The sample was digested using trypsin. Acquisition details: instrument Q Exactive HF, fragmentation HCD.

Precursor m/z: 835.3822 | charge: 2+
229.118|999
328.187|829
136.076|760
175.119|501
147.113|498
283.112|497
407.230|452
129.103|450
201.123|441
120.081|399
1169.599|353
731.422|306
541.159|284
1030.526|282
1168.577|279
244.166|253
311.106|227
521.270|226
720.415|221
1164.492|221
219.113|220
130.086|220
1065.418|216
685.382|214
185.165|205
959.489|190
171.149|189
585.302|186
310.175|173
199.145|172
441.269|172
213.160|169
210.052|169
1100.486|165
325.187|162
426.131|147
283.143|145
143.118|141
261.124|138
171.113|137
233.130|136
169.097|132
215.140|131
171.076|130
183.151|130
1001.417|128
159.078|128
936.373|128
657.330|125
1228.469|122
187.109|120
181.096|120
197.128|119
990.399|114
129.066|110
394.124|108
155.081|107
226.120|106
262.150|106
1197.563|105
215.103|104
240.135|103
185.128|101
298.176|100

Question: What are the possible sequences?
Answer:
#1 M[+15.9949]YDDVANNPLNPYK (99%)

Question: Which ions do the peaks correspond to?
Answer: 147.113 (y1), 310.175 (y2), 407.230 (y3), 521.270 (y4), 959.489 (y8), 1030.526 (y9), 311.106 (b2), 426.131 (b3), 541.159 (b4), 129.103 (y1-H2O), 130.086 (y1-NH3), 283.112 (a2), 325.187 (int NPL), 394.124 (int YDD), 585.302 (int PLNPY), 136.076 (imm. Y)